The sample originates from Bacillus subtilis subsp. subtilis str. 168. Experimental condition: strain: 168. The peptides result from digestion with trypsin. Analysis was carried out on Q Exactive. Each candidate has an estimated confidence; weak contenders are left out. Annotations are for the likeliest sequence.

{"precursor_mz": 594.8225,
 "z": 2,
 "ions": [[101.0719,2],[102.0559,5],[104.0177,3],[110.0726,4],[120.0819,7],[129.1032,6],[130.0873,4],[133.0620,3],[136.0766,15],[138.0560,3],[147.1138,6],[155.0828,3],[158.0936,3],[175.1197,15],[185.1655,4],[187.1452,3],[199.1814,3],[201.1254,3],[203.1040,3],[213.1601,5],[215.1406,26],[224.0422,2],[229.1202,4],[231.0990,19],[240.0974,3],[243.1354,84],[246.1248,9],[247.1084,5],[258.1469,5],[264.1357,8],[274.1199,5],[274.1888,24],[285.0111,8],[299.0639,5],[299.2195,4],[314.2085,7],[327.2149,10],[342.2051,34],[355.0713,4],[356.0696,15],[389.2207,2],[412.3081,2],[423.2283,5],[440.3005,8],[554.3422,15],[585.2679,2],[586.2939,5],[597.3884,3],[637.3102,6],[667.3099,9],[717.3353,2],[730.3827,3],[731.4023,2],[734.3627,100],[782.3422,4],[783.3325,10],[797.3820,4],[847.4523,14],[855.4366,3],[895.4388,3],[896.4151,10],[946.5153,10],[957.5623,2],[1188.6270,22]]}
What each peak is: 734.36 = y6, 243.14 = b2, 342.21 = b3, 215.14 = a2, 136.08 = immonium Y, 175.12 = y1, 847.45 = y7, 946.52 = y8, 314.21 = a3, 637.31 = y5, 102.06 = immonium E, 213.16 = VL internal, 185.17 = VL-CO internal, 229.12 = EV internal, 155.08 = PG internal, 158.09 = y1-NH3, 201.13 = EV-CO internal, 717.34 = y6-NH3, 101.07 = immonium Q
Hits: {"LEVLPGYQNR": "near certain, 99%"}
Precursor error: +0.5 ppm | Backbone bonds with an ion: 5 of 9 | Species: Bacillus subtilis | Precursor neutral mass: 1187.630 Da | Residues the ladder does not order: L1-E2, G6-N9